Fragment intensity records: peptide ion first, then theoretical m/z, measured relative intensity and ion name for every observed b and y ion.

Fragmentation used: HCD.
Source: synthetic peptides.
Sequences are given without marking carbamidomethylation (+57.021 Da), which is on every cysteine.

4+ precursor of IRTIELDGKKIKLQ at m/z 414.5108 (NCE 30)
135.60 1 b2 2+
147.08 65 y1
186.12 29 b3 2+
251.17 2 y4 2+
260.16 28 y2
270.19 31 b2
272.19 3 y7 3+
307.19 7 b5 2+
315.22 4 y5 2+
348.23 5 y9 3+
371.24 87 b3
379.27 7 y6 2+
385.57 13 b10 3+
388.26 39 y3
407.78 77 y7 2+
465.29 100 y8 2+
484.32 79 b4
501.34 28 y4
514.65 38 y13 3+
521.83 97 y9 2+
577.85 46 b10 2+
586.36 85 y10 2+
613.37 62 b5
629.43 35 y5
634.39 2 b11 2+
698.44 4 b12 2+
726.45 2 b6
757.53 3 y6
814.55 7 y7
841.48 2 b7
929.58 8 y8

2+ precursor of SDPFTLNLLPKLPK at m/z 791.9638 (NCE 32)
147.11 8 y1
203.07 6 b2
244.17 100 y2
300.12 19 b3
357.25 20 y3
447.19 8 b4
461.81 1 y8 2+
485.34 5 y4
518.35 2 y9 2+
548.24 17 b5
568.87 8 y10 2+
582.40 100 y5
642.41 6 y11 2+
661.32 8 b6
690.93 65 y12 2+
695.48 32 y6
748.45 2 y13 2+
775.36 6 b7
808.57 16 y7
888.45 11 b8
922.61 43 y8
1001.53 7 b9
1035.69 29 y9
1136.74 33 y10
1283.81 10 y11
1339.76 7 b12
1380.86 5 y12

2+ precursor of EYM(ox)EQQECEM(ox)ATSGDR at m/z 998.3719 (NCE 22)
175.12 14 y1
347.17 57 y3
434.20 100 y4
440.15 29 b3
535.25 71 y5
606.28 57 y6
697.25 29 b5
753.32 43 y7
825.31 43 b6
852.32 86 y14 2+
882.36 29 y8
954.35 29 b7
1042.39 86 y9
1171.44 71 y10
1299.49 71 y11

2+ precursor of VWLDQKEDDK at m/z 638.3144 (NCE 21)
147.11 9 y1
262.14 45 y2
286.15 79 b2
399.24 8 b3
495.74 28 y8 2+
588.78 53 y9 2+
634.30 8 y5
762.36 7 y6
877.39 51 y7
990.47 100 y8
1014.49 46 b8
1129.52 9 b9

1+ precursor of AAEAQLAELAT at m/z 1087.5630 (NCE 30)
143.08 18 b2
272.12 71 b3
343.16 55 b4
471.22 60 b5
584.30 100 b6
655.34 67 b7
784.38 82 b8
897.47 23 b9
968.50 6 b10

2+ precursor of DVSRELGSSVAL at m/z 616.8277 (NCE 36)
132.10 42 y1
203.14 53 y2
215.10 10 b2
350.68 1 b6 2+
379.20 4 b7 2+
458.24 4 b4
587.28 11 b5
700.36 15 b6
757.38 14 b7
844.42 20 b8
931.45 100 b9
1018.55 5 y10
1030.52 41 b10
1101.55 17 b11

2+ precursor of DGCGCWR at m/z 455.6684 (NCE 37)
173.06 14 b2
175.12 43 y1
333.09 5 b3
361.20 24 y2
369.64 2 y5 2+
521.23 23 y3
578.25 100 y4
738.28 16 y5
795.30 1 y6

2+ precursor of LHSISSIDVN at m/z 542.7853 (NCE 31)
133.06 100 y1
232.13 21 y2
251.15 15 b2
338.18 10 b3
347.16 3 y3
369.71 6 b7 2+
427.22 12 b8 2+
451.27 8 b4
476.76 2 b9 2+
538.30 11 b5
625.33 20 b6
738.41 19 b7
853.44 100 b8
952.51 23 b9

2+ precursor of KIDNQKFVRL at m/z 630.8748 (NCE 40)
132.10 9 y1
242.19 11 b2
288.20 25 y2
357.21 16 b3
387.27 14 y3
510.29 16 y8 2+
534.34 45 y4
566.83 5 y9 2+
662.43 39 y5
790.49 20 y6
904.54 55 y7
1019.56 100 y8
1132.65 39 y9

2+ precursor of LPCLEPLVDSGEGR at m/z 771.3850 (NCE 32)
175.12 8 y1
211.14 11 b2
232.14 6 y2
371.17 31 b3
418.20 2 y4
465.24 2 y9 2+
484.26 6 b4
505.24 20 y5
613.30 11 b5
620.26 10 y6
710.35 3 b6
714.84 17 y13 2+
719.33 5 y7
832.42 5 y8
929.47 100 y9
1058.51 27 y10
1171.60 22 y11
1331.63 18 y12

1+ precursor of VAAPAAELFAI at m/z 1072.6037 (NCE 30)
171.11 10 b2
242.15 18 b3
339.20 26 b4
350.21 7 y3
410.24 42 b5
481.28 42 b6
610.32 100 b7
723.40 68 b8
831.46 25 y8
870.47 44 b9
902.50 6 y9
941.51 10 b10

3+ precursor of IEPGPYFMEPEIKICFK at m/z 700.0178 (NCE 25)
243.13 27 b2
517.79 11 y8 2+
647.83 4 y10 2+
721.36 7 y11 2+
851.42 11 y13 2+
879.93 11 y14 2+
928.46 100 y15 2+
1034.57 4 y8

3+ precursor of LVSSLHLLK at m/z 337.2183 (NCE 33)
147.11 100 y1
213.16 18 b2
255.67 31 y4 2+
260.20 53 y2
312.22 14 y5 2+
355.73 26 y6 2+
373.28 66 y3
399.25 18 y7 2+
510.34 80 y4
623.42 38 y5
637.37 5 b6
710.46 40 y6
797.49 52 y7